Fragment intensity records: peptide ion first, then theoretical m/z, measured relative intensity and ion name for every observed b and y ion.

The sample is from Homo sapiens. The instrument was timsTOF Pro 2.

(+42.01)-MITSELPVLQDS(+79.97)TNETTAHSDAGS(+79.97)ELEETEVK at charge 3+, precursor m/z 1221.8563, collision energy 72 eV
```text
  MZ=246.181|INT=79 y2
  MZ=287.142|INT=100 b2
  MZ=375.224|INT=67 y3
  MZ=388.190|INT=23 b3
  MZ=476.271|INT=25 y4
  MZ=604.265|INT=33 b5
  MZ=605.314|INT=95 y5
  MZ=636.274|INT=79 y11++
  MZ=717.349|INT=49 b6
  MZ=734.357|INT=41 y6
  MZ=814.401|INT=24 b7
  MZ=913.470|INT=41 b8
  MZ=1026.554|INT=19 b9
  MZ=1255.478|INT=28 y22++
  MZ=1319.507|INT=62 y23++
  MZ=1376.050|INT=41 y24++
  MZ=1465.606|INT=88 b26++
  MZ=1474.110|INT=59 y26++
  MZ=1530.652|INT=81 y27++
  MZ=1689.213|INT=59 y30++
```

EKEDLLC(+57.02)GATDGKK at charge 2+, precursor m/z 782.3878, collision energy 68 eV
```text
  MZ=387.187|INT=70 b3
  MZ=615.298|INT=30 b5
  MZ=619.341|INT=23 y6
  MZ=676.362|INT=20 y7
  MZ=949.477|INT=100 y9
  MZ=1062.561|INT=30 y10
  MZ=1117.519|INT=32 b10
  MZ=1177.588|INT=46 y11
  MZ=1232.546|INT=25 b11
  MZ=1306.631|INT=21 y12
```

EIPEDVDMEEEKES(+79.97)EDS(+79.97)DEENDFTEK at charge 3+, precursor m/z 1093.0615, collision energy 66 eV
```text
  MZ=243.134|INT=54 b2
  MZ=276.155|INT=43 y2
  MZ=377.203|INT=100 y3
  MZ=469.229|INT=28 b4
  MZ=524.271|INT=62 y4
  MZ=584.256|INT=29 b5
  MZ=639.298|INT=22 y5
  MZ=683.325|INT=41 b6
  MZ=753.341|INT=55 y6
  MZ=798.352|INT=29 b7
  MZ=882.384|INT=62 y7
  MZ=917.285|INT=24 y14++
  MZ=929.392|INT=18 b8
  MZ=981.332|INT=50 y15++
  MZ=1011.427|INT=24 y8
  MZ=1110.375|INT=18 y17++
  MZ=1126.453|INT=54 y9
  MZ=1293.452|INT=14 y10
  MZ=1297.930|INT=32 y20++
  MZ=1347.464|INT=32 y21++
  MZ=1404.978|INT=47 y22++
  MZ=1469.499|INT=55 y23++
  MZ=1501.515|INT=20 b24++
  MZ=1518.025|INT=65 y24++
  MZ=1704.520|INT=27 y13
  MZ=1869.698|INT=18 b15
```

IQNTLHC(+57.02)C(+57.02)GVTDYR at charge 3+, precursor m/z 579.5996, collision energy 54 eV
```text
  MZ=175.119|INT=10 y1
  MZ=227.108|INT=12 y3++
  MZ=242.150|INT=8 b2
  MZ=338.182|INT=100 y2
  MZ=356.193|INT=7 b3
  MZ=453.209|INT=3 y3
  MZ=457.241|INT=7 b4
  MZ=514.226|INT=3 b8++
  MZ=554.257|INT=28 y4
  MZ=584.237|INT=22 y9++
  MZ=640.779|INT=7 y10++
  MZ=653.325|INT=10 y5
  MZ=691.303|INT=7 y11++
  MZ=710.347|INT=9 y6
  MZ=748.324|INT=8 y12++
  MZ=781.840|INT=6 b13++
  MZ=812.354|INT=7 y13++
  MZ=870.377|INT=13 y7
  MZ=1030.408|INT=33 y8
  MZ=1084.466|INT=4 b9
  MZ=1167.467|INT=19 y9
  MZ=1280.551|INT=4 y10
  MZ=1381.599|INT=3 y11
  MZ=1495.642|INT=6 y12
```

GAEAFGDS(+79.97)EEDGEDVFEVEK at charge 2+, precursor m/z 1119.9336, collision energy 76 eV
```text
  MZ=258.108|INT=31 b3
  MZ=276.155|INT=59 y2
  MZ=329.146|INT=38 b4
  MZ=375.224|INT=46 y3
  MZ=476.214|INT=27 b5
  MZ=504.266|INT=100 y4
  MZ=533.235|INT=27 b6
  MZ=648.262|INT=51 b7
  MZ=651.335|INT=67 y5
  MZ=750.403|INT=13 y6
  MZ=815.261|INT=14 b8
  MZ=865.430|INT=35 y7
  MZ=944.303|INT=20 b9
  MZ=1051.494|INT=5 y9
  MZ=1073.346|INT=17 b10
  MZ=1166.521|INT=27 y10
  MZ=1188.373|INT=9 b11
  MZ=1295.564|INT=13 y11
  MZ=1374.437|INT=4 b13
  MZ=1424.606|INT=5 y12
  MZ=1489.464|INT=22 b14
  MZ=1588.532|INT=12 b15
  MZ=1591.605|INT=4 y13
  MZ=1706.632|INT=8 y14
  MZ=1763.653|INT=9 y15
  MZ=1864.643|INT=13 b17
  MZ=1910.722|INT=11 y16
  MZ=1963.712|INT=10 b18
  MZ=1981.759|INT=21 y17
```

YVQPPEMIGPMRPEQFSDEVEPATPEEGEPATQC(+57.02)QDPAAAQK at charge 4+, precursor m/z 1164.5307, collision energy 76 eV
```text
  MZ=263.139|INT=24 b2
  MZ=275.171|INT=34 y2
  MZ=346.208|INT=37 y3
  MZ=391.198|INT=26 b3
  MZ=417.246|INT=17 y4
  MZ=488.250|INT=16 b4
  MZ=488.283|INT=28 y5
  MZ=494.729|INT=30 y9++
  MZ=558.759|INT=25 y10++
  MZ=585.336|INT=47 y6
  MZ=693.328|INT=100 y13++
  MZ=700.347|INT=16 b12++
  MZ=700.362|INT=57 y7
  MZ=714.346|INT=16 b6
  MZ=757.849|INT=23 y14++
  MZ=786.360|INT=20 y15++
  MZ=828.421|INT=13 y8
  MZ=845.386|INT=17 b7
  MZ=915.402|INT=32 y17++
  MZ=950.958|INT=27 b16++
  MZ=958.470|INT=9 b8
  MZ=963.929|INT=23 y18++
  MZ=988.452|INT=28 y9
  MZ=1014.452|INT=27 y19++
  MZ=1015.492|INT=20 b9
  MZ=1098.497|INT=24 y21++
  MZ=1116.509|INT=19 b19++
  MZ=1116.510|INT=19 y10
  MZ=1166.043|INT=39 b20++
  MZ=1212.553|INT=17 y23++
  MZ=1217.558|INT=17 y11
  MZ=1230.564|INT=45 b21++
  MZ=1243.585|INT=18 b11
  MZ=1288.595|INT=4 y12
  MZ=1314.609|INT=29 b23++
  MZ=1365.133|INT=21 b24++
  MZ=1385.648|INT=26 y13
  MZ=1399.686|INT=8 b12
  MZ=1413.659|INT=25 b25++
  MZ=1514.690|INT=9 y14
  MZ=1571.213|INT=27 b28++
  MZ=1571.712|INT=23 y15
  MZ=1628.715|INT=31 y30++
  MZ=1635.734|INT=21 b29++
  MZ=1719.779|INT=22 b31++
  MZ=1770.303|INT=23 b32++
  MZ=1829.797|INT=17 y17
  MZ=1900.908|INT=18 b16
  MZ=1914.347|INT=15 b34++
  MZ=1926.850|INT=29 y18
  MZ=1987.940|INT=4 b17
```

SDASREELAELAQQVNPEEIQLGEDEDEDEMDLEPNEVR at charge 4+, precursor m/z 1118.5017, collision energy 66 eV
```text
  MZ=175.119|INT=4 y1
  MZ=274.103|INT=2 b3
  MZ=274.187|INT=7 y2
  MZ=307.666|INT=6 y5++
  MZ=361.135|INT=3 b4
  MZ=388.164|INT=3 b7++
  MZ=403.230|INT=3 y3
  MZ=480.225|INT=2 b9++
  MZ=486.243|INT=3 y8++
  MZ=517.237|INT=5 b5
  MZ=517.273|INT=9 y4
  MZ=544.746|INT=5 b10++
  MZ=551.763|INT=2 y9++
  MZ=601.288|INT=12 b11++
  MZ=614.326|INT=100 y5
  MZ=616.285|INT=4 y10++
  MZ=636.807|INT=2 b12++
  MZ=646.279|INT=2 b6
  MZ=673.798|INT=4 y11++
  MZ=700.836|INT=4 b13++
  MZ=743.368|INT=16 y6
  MZ=764.866|INT=6 b14++
  MZ=775.322|INT=3 b7
  MZ=814.400|INT=9 b15++
  MZ=856.452|INT=11 y7
  MZ=860.354|INT=2 y14++
  MZ=871.421|INT=5 b16++
  MZ=888.406|INT=4 b8
  MZ=959.443|INT=4 b9
  MZ=971.479|INT=6 y8
  MZ=982.389|INT=1 y16++
  MZ=984.469|INT=2 b18++
  MZ=1010.900|INT=6 y17++
  MZ=1048.990|INT=3 b19++
  MZ=1067.442|INT=2 y18++
  MZ=1088.485|INT=5 b10
  MZ=1102.520|INT=3 y9
  MZ=1105.532|INT=2 b20++
  MZ=1131.471|INT=2 y19++
  MZ=1169.562|INT=4 b21++
  MZ=1188.013|INT=2 y20++
  MZ=1201.570|INT=4 b11
  MZ=1226.104|INT=4 b22++
  MZ=1231.562|INT=3 y10
  MZ=1254.614|INT=3 b23++
  MZ=1272.607|INT=2 b12
  MZ=1319.136|INT=4 b24++
  MZ=1346.589|INT=3 y11
  MZ=1365.582|INT=2 y23++
  MZ=1400.665|INT=4 b13
  MZ=1422.604|INT=1 y24++
  MZ=1441.170|INT=4 b26++
  MZ=1472.138|INT=2 y25++
  MZ=1475.632|INT=2 y12
  MZ=1498.684|INT=2 b27++
  MZ=1528.724|INT=2 b14
  MZ=1536.167|INT=4 y26++
  MZ=1563.205|INT=2 b28++
  MZ=1590.659|INT=1 y13
  MZ=1600.196|INT=2 y27++
  MZ=1620.719|INT=1 b29++
  MZ=1627.792|INT=1 b15
  MZ=1685.240|INT=2 b30++
  MZ=1719.701|INT=1 y14
  MZ=1741.835|INT=2 b16
  MZ=1750.760|INT=1 b31++
  MZ=1756.778|INT=1 y30++
  MZ=1792.297|INT=3 y31++
  MZ=1808.274|INT=1 b32++
  MZ=1864.816|INT=2 b33++
  MZ=1929.337|INT=2 b34++
  MZ=1963.771|INT=1 y16
  MZ=1967.931|INT=2 b18
```

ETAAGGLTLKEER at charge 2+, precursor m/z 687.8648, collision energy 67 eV
```text
  MZ=175.119|INT=44 y1
  MZ=302.135|INT=45 b3
  MZ=304.162|INT=34 y2
  MZ=433.204|INT=29 y3
  MZ=487.215|INT=18 b6
  MZ=561.299|INT=97 y4
  MZ=600.299|INT=57 b7
  MZ=674.383|INT=20 y5
  MZ=775.431|INT=100 y6
  MZ=888.515|INT=11 y7
  MZ=945.536|INT=25 y8
  MZ=1002.558|INT=35 y9
  MZ=1073.595|INT=31 y10
  MZ=1144.632|INT=23 y11
```

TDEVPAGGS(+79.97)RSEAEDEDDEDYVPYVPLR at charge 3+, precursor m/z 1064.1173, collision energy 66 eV
```text
  MZ=217.082|INT=19 b2
  MZ=288.203|INT=7 y2
  MZ=346.124|INT=26 b3
  MZ=372.724|INT=11 y6++
  MZ=385.256|INT=25 y3
  MZ=422.258|INT=9 y7++
  MZ=445.193|INT=7 b4
  MZ=484.324|INT=12 y4
  MZ=542.246|INT=7 b5
  MZ=613.283|INT=11 b6
  MZ=625.824|INT=13 y10++
  MZ=633.754|INT=1 b12++
  MZ=647.388|INT=11 y5
  MZ=669.272|INT=6 b13++
  MZ=727.326|INT=4 b8
  MZ=733.793|INT=8 b14++
  MZ=744.440|INT=100 y6
  MZ=843.509|INT=10 y7
  MZ=913.342|INT=3 b17++
  MZ=970.855|INT=7 b18++
  MZ=1006.572|INT=6 y8
  MZ=1035.376|INT=6 b19++
  MZ=1050.425|INT=5 b10
  MZ=1092.890|INT=5 b20++
  MZ=1121.599|INT=4 y9
  MZ=1137.457|INT=1 b11
  MZ=1174.422|INT=7 b21++
  MZ=1223.956|INT=5 b22++
  MZ=1250.642|INT=7 y10
  MZ=1266.500|INT=5 b12
  MZ=1289.535|INT=4 y22++
  MZ=1325.053|INT=3 y23++
  MZ=1337.537|INT=5 b13
  MZ=1354.014|INT=5 b24++
  MZ=1365.668|INT=6 y11
  MZ=1373.579|INT=7 y24++
  MZ=1403.548|INT=5 b25++
  MZ=1423.114|INT=7 y25++
  MZ=1466.579|INT=3 b14
  MZ=1480.695|INT=2 y12
  MZ=1487.635|INT=9 y26++
  MZ=1609.738|INT=1 y13
  MZ=1724.765|INT=9 y14
  MZ=1825.676|INT=3 b17
  MZ=1853.808|INT=3 y15
```

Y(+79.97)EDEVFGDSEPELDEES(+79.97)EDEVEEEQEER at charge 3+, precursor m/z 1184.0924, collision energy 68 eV
```text
  MZ=175.119|INT=16 y1
  MZ=304.162|INT=45 y2
  MZ=410.178|INT=4 y6++
  MZ=433.204|INT=28 y3
  MZ=474.699|INT=12 y7++
  MZ=524.233|INT=2 y8++
  MZ=561.263|INT=42 y4
  MZ=646.268|INT=33 y10++
  MZ=690.305|INT=48 y5
  MZ=794.288|INT=17 y12++
  MZ=819.348|INT=51 y6
  MZ=858.810|INT=13 y13++
  MZ=923.331|INT=20 y14++
  MZ=948.391|INT=100 y7
  MZ=980.844|INT=15 y15++
  MZ=1037.386|INT=13 y16++
  MZ=1047.459|INT=25 y8
  MZ=1101.908|INT=10 y17++
  MZ=1122.366|INT=9 b9
  MZ=1150.434|INT=27 y18++
  MZ=1176.501|INT=9 y9
  MZ=1214.955|INT=12 y19++
  MZ=1251.409|INT=11 b10
  MZ=1291.528|INT=15 y10
  MZ=1348.462|INT=7 b11
  MZ=1420.571|INT=7 y11
  MZ=1477.504|INT=6 b12
  MZ=1587.569|INT=8 y12
  MZ=1589.599|INT=2 y26++
  MZ=1590.588|INT=11 b13
  MZ=1705.615|INT=7 b14
  MZ=1716.612|INT=2 y13
  MZ=1834.658|INT=11 b15
  MZ=1845.655|INT=4 y14
  MZ=1960.682|INT=8 y15
  MZ=1963.700|INT=4 b16
```

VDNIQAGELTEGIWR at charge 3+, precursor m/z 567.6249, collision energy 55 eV
```text
  MZ=175.119|INT=33 y1
  MZ=215.103|INT=16 b2
  MZ=329.146|INT=55 b3
  MZ=361.198|INT=21 y2
  MZ=442.230|INT=21 b4
  MZ=474.282|INT=15 y3
  MZ=531.304|INT=100 y4
  MZ=570.288|INT=18 b5
  MZ=641.325|INT=21 b6
  MZ=660.346|INT=60 y5
  MZ=761.394|INT=100 y6
  MZ=827.389|INT=18 b8
  MZ=874.478|INT=18 y7
  MZ=1060.542|INT=28 y9
  MZ=1131.579|INT=7 y10
  MZ=1259.638|INT=15 y11
```